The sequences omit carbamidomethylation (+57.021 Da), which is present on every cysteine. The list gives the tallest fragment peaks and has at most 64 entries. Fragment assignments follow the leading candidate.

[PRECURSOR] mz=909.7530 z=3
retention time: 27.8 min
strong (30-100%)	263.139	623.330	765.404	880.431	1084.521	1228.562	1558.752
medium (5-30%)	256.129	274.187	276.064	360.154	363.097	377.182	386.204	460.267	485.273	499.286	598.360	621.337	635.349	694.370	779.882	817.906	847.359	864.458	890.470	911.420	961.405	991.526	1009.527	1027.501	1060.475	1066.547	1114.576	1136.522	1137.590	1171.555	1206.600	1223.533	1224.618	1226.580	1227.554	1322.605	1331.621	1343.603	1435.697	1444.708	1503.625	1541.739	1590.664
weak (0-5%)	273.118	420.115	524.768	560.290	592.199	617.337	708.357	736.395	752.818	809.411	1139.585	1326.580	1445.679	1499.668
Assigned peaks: y2+ (274.19); y3+ (460.27); y4+ (623.33); y5+ (694.37); y6+ (765.40); y7+ (880.43); y8+ (1027.50); y9+ (1084.52); y10+ (1171.56); y11+ (1228.56); y12+ (1343.60); y13+ (1503.63); y14+ (1590.66); b6+ (621.34); b7+ (708.36); b8+ (809.41); b10+ (1009.53); b11+ (1066.55); b12+ (1137.59); b13+ (1224.62); b15+ (1499.67); b24++ (1227.55); y12-NH3+ (1326.58); b3-H2O+ (256.13); b9-H2O+ (890.47); b10-H2O+ (991.53); b11-H2O++ (524.77); b12-H2O++ (560.29); b13-H2O+ (1206.60); int(CD) (276.06); int(SCD) (363.10); int(SCDG) (420.12); int(PIHSTV) (635.35)
Proposed sequence: SSVPIHSTVTGASCDGSGFDAAYWVR
Assignment confidence: 99%
PTMs: only the fixed ones
Chemical formula: C118H175N33O40S
Calculated mass: 2726.2395 Da
Error: -0.8 ppm
Bond coverage: 18 of 25
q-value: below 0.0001
Protein's organism: Myxococcus xanthus
Neutral mass: 2726.237 Da
Order taken from the database: S1-H6, V9-T10, V25-R26

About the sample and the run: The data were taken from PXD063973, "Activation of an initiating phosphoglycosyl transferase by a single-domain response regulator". The sample comes from Myxococcus xanthus DK 1622. Conditions of this sample: strain: DK1622 background; material: cells. The digesting enzyme was trypsin. MS instrument: Orbitrap Exploris 480 | fragmentation: HCD.